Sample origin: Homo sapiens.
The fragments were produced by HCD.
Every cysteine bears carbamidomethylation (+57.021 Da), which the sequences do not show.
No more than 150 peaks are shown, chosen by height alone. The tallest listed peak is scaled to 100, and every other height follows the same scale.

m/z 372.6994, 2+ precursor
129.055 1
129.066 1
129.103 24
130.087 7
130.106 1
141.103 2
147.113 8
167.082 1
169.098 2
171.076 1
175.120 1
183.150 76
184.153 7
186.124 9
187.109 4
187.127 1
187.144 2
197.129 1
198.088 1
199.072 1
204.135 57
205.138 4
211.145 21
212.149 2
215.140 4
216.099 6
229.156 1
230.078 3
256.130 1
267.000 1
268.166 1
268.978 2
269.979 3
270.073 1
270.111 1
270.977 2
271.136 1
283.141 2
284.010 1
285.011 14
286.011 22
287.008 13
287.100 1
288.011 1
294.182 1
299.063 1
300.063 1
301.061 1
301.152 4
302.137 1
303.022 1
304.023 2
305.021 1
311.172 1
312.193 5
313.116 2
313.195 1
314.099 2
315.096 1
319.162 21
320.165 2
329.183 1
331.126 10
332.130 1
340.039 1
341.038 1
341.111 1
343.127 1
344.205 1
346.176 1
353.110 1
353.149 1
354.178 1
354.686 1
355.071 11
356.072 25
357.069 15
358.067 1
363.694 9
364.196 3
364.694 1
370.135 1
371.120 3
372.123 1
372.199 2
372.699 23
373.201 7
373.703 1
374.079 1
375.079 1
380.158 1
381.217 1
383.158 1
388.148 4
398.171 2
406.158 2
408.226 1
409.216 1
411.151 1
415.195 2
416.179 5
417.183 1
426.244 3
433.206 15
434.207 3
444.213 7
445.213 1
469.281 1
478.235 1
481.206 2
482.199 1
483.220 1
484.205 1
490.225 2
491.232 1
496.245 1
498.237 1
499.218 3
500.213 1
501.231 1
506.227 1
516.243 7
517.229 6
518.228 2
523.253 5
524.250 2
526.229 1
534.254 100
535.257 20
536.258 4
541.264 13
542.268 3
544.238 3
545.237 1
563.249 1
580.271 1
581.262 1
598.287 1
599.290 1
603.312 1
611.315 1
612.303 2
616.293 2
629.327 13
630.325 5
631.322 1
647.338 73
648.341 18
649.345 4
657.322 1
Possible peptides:
1. PLTNDGK (99%)
Calculated monoisotopic mass: 743.3814 Da
Bond coverage: 6 of 6
Taxon: Homo sapiens
Observed mass: 743.384 Da
What each peak is: 147.113 y1, 204.135 y2, 319.162 y3, 433.206 y4, 534.254 y5, 647.338 y6, 211.145 b2, 312.193 b3, 541.264 b5, 598.287 b6, 129.103 y1-H2O, 130.087 y1-NH3, 186.124 y2-H2O, 187.109 y2-NH3, 301.152 y3-H2O, 302.137 y3-NH3, 415.195 y4-H2O, 416.179 y4-NH3, 516.243 y5-H2O, 517.229 y5-NH3, 629.327 y6-H2O, 294.182 b3-H2O, 408.226 b4-H2O, 523.253 b5-H2O, 580.271 b6-H2O, 581.262 b6-NH3, 183.150 a2, 363.694 parent-H2O^2, 372.699 parent^2, 187.144 int LT-CO, 197.129 int LT-H2O, 198.088 int TN-H2O, 215.140 int LT, 216.099 int TN, 230.078 int ND, 287.100 int NDG, 311.172 int LTN-H2O, 313.116 int TND-H2O, 329.183 int LTN, 331.126 int TND, 388.148 int TNDG, 444.213 int LTND, 130.106 y1-H2O M+1, 184.153 a2 M+1, 187.127 y2-H2O M+1, 205.138 y2 M+1, 212.149 b2 M+1, 313.195 b3 M+1, 320.165 y3 M+1, 332.130 int TND M+1, 364.196 parent-H2O^2 M+1, 364.694 parent-H2O^2 M+2, 373.201 parent^2 M+1, 373.703 parent^2 M+2, 417.183 y4-NH3 M+1, 434.207 y4 M+1, 445.213 int LTND M+1, 518.228 y5-NH3 M+1, 535.257 y5 M+1, 536.258 y5 M+2, 542.268 b5 M+1, 599.290 b6 M+1, 630.325 y6-H2O M+1, 648.341 y6 M+1, 649.345 y6 M+2